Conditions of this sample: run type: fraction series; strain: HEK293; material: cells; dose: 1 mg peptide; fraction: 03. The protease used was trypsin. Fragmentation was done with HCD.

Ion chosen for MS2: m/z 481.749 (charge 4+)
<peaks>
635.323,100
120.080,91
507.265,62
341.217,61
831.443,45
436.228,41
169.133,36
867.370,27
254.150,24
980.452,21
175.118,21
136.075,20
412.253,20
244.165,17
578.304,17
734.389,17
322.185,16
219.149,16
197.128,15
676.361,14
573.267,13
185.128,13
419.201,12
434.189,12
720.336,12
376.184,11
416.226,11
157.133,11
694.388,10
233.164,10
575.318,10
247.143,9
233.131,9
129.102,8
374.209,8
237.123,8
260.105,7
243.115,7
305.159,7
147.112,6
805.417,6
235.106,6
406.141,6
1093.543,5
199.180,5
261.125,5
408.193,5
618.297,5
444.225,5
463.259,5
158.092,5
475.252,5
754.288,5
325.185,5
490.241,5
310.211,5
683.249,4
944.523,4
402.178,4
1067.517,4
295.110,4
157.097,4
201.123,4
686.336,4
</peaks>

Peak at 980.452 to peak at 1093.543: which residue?
Here the gap is 113.091, a match for leucine or isoleucine (L/I) with its residue mass of 113.084.

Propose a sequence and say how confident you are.
1) LAMQEFM[Oxidation]ILPVGAANFR: 0.99

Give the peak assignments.
175.12 y1, 322.19 y2, 436.23 y3, 507.27 y4, 578.30 y5, 635.32 y6, 734.39 y7, 831.44 y8, 416.23 y8^2, 944.52 y9, 676.36 y12^2, 185.13 b2, 444.23 b4, 573.27 b5, 720.34 b6, 867.37 b7, 980.45 b8, 1093.54 b9, 158.09 y1-NH3, 305.16 y2-NH3, 419.20 y3-NH3, 490.24 y4-NH3, 618.30 y6-NH3, 157.13 a2, 129.10 VG-CO internal, 157.10 VG internal, 169.13 PV-CO internal, 197.13 PV internal, 233.13 M[Oxidation]I-CO internal, 254.15 PVG internal, 260.11 MQ internal, 261.13 M[Oxidation]I internal, 295.11 FM[Oxidation] internal, 310.21 LPV internal, 325.19 PVGA internal, 374.21 M[Oxidation]IL internal, 408.19 FM[Oxidation]I internal, 120.08 imm. F

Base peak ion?
Identity of m/z 635.323: y6 - the last 6 residues (GAANFR), charge 1+.